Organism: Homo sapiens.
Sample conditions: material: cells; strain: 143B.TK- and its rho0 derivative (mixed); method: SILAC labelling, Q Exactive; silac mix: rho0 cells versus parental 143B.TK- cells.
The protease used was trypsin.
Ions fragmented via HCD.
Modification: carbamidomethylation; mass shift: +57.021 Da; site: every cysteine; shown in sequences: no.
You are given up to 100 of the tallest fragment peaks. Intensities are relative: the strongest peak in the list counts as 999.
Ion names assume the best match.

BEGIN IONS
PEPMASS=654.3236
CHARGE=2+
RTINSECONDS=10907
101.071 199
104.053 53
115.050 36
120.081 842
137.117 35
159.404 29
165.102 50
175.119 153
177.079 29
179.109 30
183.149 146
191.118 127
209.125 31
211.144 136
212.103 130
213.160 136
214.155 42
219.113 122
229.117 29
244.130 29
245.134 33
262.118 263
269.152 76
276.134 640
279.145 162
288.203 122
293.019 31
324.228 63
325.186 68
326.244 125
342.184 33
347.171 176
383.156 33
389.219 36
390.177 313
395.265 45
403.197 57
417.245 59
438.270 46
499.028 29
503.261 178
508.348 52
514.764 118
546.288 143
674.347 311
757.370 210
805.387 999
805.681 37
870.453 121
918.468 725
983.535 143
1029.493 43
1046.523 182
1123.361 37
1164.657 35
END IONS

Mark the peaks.
  175.119 y1
  288.203 y2
  417.245 y3
  546.288 y4
  674.347 y5
  805.387 y6
  403.197 y6²⁺
  918.468 y7
  1046.523 y8
  115.050 b1
  262.118 b2
  390.177 b3
  503.261 b4
  514.764 y8-H2O²⁺
  245.134 int(IM)
  276.134 int(FQ)
  389.219 int(FQI)
  101.071 immonium Q
  104.053 immonium M
  120.081 immonium F

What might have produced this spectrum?
(+43.01)-AFQIMQEELR (confidence 99%)

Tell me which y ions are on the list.
y1, y2, y3, y4, y5, y6, y7 and y8.

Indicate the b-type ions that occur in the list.
b1, b2, b3 and b4.

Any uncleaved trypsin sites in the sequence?
No.